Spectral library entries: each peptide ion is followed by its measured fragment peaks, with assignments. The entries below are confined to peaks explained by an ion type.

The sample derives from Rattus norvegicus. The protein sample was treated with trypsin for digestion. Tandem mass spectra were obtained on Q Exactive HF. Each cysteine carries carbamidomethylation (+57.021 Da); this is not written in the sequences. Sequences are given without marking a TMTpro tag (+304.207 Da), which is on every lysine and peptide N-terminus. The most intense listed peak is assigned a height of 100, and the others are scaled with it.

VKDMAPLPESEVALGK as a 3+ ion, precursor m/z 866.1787
227.103 7 PE internal
305.214 6 cleaved tag
314.135 6 PES internal
404.283 7 b1
443.177 11 PESE internal
451.320 14 y1
508.341 56 y2
542.246 6 PESEV internal
613.283 6 PESEVA internal
621.426 37 y3
692.463 50 y4
791.531 19 y5
836.585 5 b2
920.576 6 y6
951.612 39 b3
1007.607 13 y7
1082.652 33 b4
1125.694 16 a5
1153.689 96 b5
1233.701 40 y9
1250.742 30 b6
1335.832 32 a7
1363.827 100 b7
1443.840 8 y11
1589.922 16 b9
1658.943 5 b10-H2O
1676.954 10 b10
1778.002 7 a11
1787.986 11 b11-H2O
1805.996 35 b11
1905.065 19 b12
1976.101 14 b13
Confidence: 99%

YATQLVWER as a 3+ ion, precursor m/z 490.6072
159.092 14 imm W
175.119 35 y1
212.103 8 TQ-H2O internal
230.114 14 TQ internal
286.155 4 y2-H2O
287.134 8 y2-NH3
304.162 9 y2
305.215 6 cleaved tag
316.129 5 WE internal
440.283 100 a1
473.214 14 y3-NH3
511.320 27 a2
539.315 92 b2
589.309 75 y4
612.368 5 a3
622.352 37 b3-H2O
640.363 15 b3
702.393 77 y5
750.411 8 b4-H2O
768.421 11 b4
812.442 8 y6-H2O
813.425 25 y6-NH3
830.452 28 y6
931.499 7 y7
Confidence: 99%

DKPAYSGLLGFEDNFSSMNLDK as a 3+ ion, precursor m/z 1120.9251
120.081 18 imm F
305.215 16 cleaved tag
420.241 21 b1
451.320 51 y1
566.347 36 y2
679.432 24 y3
793.475 38 y4
852.544 30 b2
924.515 24 y5
1011.547 31 y6
1020.634 10 b4
1098.580 46 y7
1183.697 29 b5
1245.650 13 y8
1270.730 16 b6
1327.751 62 b7
1359.691 12 y9
1412.841 41 a8
1440.836 100 b8
1474.717 10 y10
1525.923 9 a9
1553.920 72 b9
1610.941 60 b10
1730.015 19 a11
1758.009 23 b11
1807.850 9 y13
1887.052 21 b12
2002.079 35 b13
2116.122 33 b14
2235.197 9 a15
2263.193 16 b15
2332.210 10 b16-H2O
3360.768 19 p
Confidence: 99%

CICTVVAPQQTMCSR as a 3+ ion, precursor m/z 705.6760
175.119 3 y1
198.124 3 PQ-CO internal
226.119 9 PQ internal
262.151 3 y2
354.177 5 PQQ internal
422.181 4 y3
465.245 25 b1
550.334 9 a2
553.222 5 y4
578.329 32 b2
654.270 11 y5
710.364 2 a3
738.359 18 b3
765.301 3 y6-NH3
782.328 21 y6
811.412 3 a4
821.396 34 b4-H2O
839.407 41 b4
892.375 4 y7-H2O
893.360 6 y7-NH3
910.387 13 y7
910.480 5 a5
920.465 13 b5-H2O
938.475 27 b5
990.413 10 y8-NH3
1007.439 100 y8
1037.544 11 b6
1078.477 32 y9
1108.580 6 b7
1177.545 25 y10
1276.613 2 y11
Confidence: 99%

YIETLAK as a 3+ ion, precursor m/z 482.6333
136.076 11 imm Y
305.214 31 cleaved tag
440.283 14 a1
451.320 100 y1
468.278 65 b1
522.357 99 y2
581.361 56 b2
635.441 12 y3
682.410 6 a3
710.404 71 b3
783.459 7 a4
793.441 43 b4-H2O
811.451 45 b4
Confidence: 99%